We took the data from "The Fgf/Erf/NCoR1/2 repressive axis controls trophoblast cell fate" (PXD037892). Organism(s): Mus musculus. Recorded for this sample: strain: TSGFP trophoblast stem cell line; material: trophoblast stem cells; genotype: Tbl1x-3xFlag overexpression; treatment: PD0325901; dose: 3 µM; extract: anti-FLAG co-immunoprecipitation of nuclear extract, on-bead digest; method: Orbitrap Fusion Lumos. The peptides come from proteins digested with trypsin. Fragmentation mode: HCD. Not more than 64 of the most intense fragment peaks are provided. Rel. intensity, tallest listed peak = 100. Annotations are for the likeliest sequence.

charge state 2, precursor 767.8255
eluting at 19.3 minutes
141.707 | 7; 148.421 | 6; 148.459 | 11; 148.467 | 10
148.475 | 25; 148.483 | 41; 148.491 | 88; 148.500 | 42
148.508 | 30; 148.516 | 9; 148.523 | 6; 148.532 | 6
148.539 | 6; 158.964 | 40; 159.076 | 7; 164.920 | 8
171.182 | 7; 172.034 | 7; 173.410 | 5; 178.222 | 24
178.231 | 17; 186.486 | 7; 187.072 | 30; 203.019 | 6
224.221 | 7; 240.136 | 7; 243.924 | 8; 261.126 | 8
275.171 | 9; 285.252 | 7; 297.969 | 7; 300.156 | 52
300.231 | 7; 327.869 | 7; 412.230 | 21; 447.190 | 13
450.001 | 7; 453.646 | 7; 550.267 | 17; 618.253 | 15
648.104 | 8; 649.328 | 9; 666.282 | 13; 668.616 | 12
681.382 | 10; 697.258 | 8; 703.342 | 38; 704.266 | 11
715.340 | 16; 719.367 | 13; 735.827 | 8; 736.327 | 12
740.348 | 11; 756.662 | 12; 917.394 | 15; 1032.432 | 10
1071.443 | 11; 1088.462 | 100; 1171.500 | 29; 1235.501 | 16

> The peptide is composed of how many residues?
The peptide is 14 residues long.

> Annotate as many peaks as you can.
275.171 is y2 +QK, 412.230 is y3 +H, 715.340 is y6 +SSE, 917.394 is y8 +SD, 1088.462 is y10 +GN, 1235.501 is y11 +M(ox), 187.072 is b2 +DA, 300.156 is b3 +L, 447.190 is b4 +M(ox), 618.253 is b6 +GN, 1071.443 is y10-NH3, 1171.500 is y11-CH4SO, 666.282 is y12-NH3++, 159.076 is a2, 735.827 is p-CH4SO++, 736.327 is p-CH4SO++ 13C

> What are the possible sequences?
* DALM(ox)GNSDSSEHQK: high

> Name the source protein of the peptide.
Paternally-expressed gene 3 protein (Peg3, Q3URU2), residues 584 to 597.

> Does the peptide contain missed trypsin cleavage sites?
Count: 0.

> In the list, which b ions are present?
b2, b3, b4 and b6.

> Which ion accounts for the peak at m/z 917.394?
Ion: y8. m/z: 917.394. Corresponds to the last 8 residues (SDSSEHQK), charge 1+.